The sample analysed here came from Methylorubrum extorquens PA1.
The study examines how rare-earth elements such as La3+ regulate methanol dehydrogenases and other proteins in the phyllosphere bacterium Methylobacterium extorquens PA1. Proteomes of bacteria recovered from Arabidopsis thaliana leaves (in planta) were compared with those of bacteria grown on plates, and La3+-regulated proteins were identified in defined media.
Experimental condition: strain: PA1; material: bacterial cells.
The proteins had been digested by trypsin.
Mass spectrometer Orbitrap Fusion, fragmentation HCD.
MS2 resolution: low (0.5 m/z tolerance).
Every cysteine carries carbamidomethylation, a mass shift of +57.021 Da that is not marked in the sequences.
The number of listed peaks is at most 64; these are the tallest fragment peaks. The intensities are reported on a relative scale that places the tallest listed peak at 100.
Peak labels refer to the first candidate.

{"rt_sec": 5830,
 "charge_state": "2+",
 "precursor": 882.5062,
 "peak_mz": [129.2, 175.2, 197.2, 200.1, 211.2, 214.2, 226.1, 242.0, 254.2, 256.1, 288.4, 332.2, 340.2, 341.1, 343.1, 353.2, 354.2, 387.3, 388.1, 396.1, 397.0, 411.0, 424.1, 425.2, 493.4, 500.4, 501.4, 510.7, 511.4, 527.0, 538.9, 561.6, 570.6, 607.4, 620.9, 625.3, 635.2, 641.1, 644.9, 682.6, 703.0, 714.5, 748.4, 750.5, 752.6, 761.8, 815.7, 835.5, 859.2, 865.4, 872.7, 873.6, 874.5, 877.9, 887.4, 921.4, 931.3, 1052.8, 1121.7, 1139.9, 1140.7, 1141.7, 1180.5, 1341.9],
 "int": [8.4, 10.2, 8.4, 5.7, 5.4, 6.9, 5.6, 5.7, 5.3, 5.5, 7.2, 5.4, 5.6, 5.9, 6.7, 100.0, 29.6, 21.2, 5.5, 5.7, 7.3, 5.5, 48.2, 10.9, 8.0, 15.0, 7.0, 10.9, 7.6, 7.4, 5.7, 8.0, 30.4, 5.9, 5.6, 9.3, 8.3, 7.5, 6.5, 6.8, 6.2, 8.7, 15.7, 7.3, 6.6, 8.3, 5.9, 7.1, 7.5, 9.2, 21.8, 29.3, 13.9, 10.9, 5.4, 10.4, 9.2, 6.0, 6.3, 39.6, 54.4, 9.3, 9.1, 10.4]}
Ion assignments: 175.2 (y1+ +R) | 288.4 (y2+ +L) | 387.3 (y3+ +V) | 500.4 (y4+ +I) | 714.5 (y6+ +TI) | 815.7 (y7+ +T) | 872.7 (y8+ +G) | 1139.9 (y11+ +PGL) | 570.6 (y11++) | 353.2 (b3+ +[Gln->pyro-Glu]-QIQ) | 424.1 (b4+ +A) | 511.4 (b5+ +S) | 625.3 (b6+ +N) | 1121.7 (y11-H2O+) | 561.6 (y11-H2O++) | 607.4 (b6-H2O+) | 197.2 (a2+) | 493.4 (y9++ or b5-H2O+) | 873.6 (parent-H2O++) | 354.2 (b3+ M+1) | 388.1 (y3+ M+1) | 425.2 (b4+ M+1)
Best candidate: [Gln->pyro-Glu]-QIQASNPGLGTTIIVLR (very strong, 99%)
Elemental formula: C78H134N22O24
Precursor mass error: +2.1 ppm
Intensity explained: 55%
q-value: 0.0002